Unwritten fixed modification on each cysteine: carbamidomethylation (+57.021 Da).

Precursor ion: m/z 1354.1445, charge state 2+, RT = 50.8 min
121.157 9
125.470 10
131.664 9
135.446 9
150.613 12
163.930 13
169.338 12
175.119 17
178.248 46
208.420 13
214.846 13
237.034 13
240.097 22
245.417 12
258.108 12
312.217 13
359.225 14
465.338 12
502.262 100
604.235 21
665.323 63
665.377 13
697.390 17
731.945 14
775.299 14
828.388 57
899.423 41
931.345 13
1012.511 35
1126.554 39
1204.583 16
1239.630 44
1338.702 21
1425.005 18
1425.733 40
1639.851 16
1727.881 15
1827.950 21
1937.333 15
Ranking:
* EQSNYNGSTSTLSVLNLAYYPTER - very high
Modified residues: none
Formula: C117H179N31O43
Precursor error: -1.1 ppm
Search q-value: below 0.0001
Stretches of unproven order: E1-Q2, S3-S8, T9-S10, T11-L12, P21-E23
Marked peaks:
121.157 9 ?
125.470 10 ?
131.664 9 ?
135.446 9 ?
150.613 12 ?
163.930 13 ?
169.338 12 ?
175.119 17 y1
178.248 46 ?
208.420 13 ?
214.846 13 ?
237.034 13 ?
240.097 22 b2-H2O
245.417 12 ?
258.108 12 b2
312.217 13 ?
359.225 14 ?
465.338 12 ?
502.262 100 y4
604.235 21 b5-H2O
665.323 63 y5
665.377 13 ?
697.390 17 ?
731.945 14 ?
775.299 14 b7-H2O
828.388 57 y6
899.423 41 y7
931.345 13 ?
1012.511 35 y8
1126.554 39 y9
1204.583 16 ?
1239.630 44 y10
1338.702 21 y11
1425.005 18 ?
1425.733 40 y12
1639.851 16 y14
1727.881 15 ?
1827.950 21 y16
1937.333 15 ?

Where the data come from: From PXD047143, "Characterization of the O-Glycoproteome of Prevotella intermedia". organism=Prevotella intermedia ATCC 25611 = DSM 20706. Sample conditions: strain: ATCC 25611. Enzymatic digestion was performed using trypsin. Source instrument: Orbitrap Fusion Lumos.